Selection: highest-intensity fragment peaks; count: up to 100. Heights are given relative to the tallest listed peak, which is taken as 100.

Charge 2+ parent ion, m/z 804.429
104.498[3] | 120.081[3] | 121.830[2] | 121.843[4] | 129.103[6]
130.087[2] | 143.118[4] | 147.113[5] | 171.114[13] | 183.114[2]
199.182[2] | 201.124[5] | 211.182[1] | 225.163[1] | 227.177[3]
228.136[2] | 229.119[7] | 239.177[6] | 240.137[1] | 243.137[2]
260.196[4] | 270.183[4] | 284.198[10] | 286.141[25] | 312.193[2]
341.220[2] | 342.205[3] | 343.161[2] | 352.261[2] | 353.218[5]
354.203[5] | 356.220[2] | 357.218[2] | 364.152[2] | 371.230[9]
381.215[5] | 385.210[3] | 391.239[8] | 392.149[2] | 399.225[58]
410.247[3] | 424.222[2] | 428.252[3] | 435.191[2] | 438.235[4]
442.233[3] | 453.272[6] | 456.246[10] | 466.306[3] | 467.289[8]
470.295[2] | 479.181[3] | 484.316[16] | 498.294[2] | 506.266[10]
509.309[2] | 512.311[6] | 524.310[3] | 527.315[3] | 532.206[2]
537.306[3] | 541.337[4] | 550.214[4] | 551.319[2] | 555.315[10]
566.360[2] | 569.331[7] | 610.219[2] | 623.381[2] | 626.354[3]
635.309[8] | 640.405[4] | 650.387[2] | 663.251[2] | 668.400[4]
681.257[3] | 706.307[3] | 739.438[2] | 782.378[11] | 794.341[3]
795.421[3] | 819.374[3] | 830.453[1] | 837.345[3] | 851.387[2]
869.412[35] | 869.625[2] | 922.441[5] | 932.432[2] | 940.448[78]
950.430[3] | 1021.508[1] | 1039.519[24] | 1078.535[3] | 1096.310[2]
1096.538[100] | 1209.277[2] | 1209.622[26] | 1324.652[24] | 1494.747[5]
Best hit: LGLDLGVASFEDMLK
Match confidence: 0.99
Chemical formula: C72H118N16O23S
Calculated monoisotopic mass: 1606.8276 Da
Share of listed intensity explained: 78%
Bonds covered: 14 of 14
Order not shown by the fragments: none
Identified fragments: 120.08 (Imm-F) | 129.10 (y1-H2O) | 130.09 (y1-NH3) | 143.12 (a2) | 147.11 (y1) | 171.11 (b2) | 201.12 (internal LD-CO) | 228.14 (internal GVA) | 229.12 (internal LD) | 260.20 (y2) | 270.18 (internal LGV) | 284.20 (b3) | 286.14 (internal GLD) | 341.22 (internal LGVA) | 342.21 (internal LDL) | 364.15 (internal SFE) | 371.23 (a4) | 381.22 (b4-H2O) | 385.21 (internal DLGV) | 391.24 (y3) | 392.15 (internal FED) | 399.23 (b4) | 435.19 (internal ASFE) | 479.18 (internal SFED) | 484.32 (a5) | 506.27 (y4) | 512.31 (b5) | 541.34 (a6) | 551.32 (b6-H2O) | 569.33 (b6) | 635.31 (y5) | 640.41 (a7) | 650.39 (b7-H2O) | 668.40 (b7) | 739.44 (b8) | 782.38 (y6) | 795.42 (precursor-H2O^2) | 869.41 (y7) | 922.44 (y8-H2O) | 940.45 (y8) | 1021.51 (y9-H2O) | 1039.52 (y9) | 1078.54 (y10-H2O) | 1096.54 (y10) | 1209.62 (y11) | 1324.65 (y12) | 1494.75 (y14)

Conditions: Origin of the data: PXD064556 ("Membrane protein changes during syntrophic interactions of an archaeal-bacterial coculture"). Organisms in this study: Nitratidesulfovibrio vulgaris str. Hildenborough and Methanococcus maripaludis S2. Cleaved with trypsin. Spectra from Orbitrap Exploris 480, fragmentation method HCD.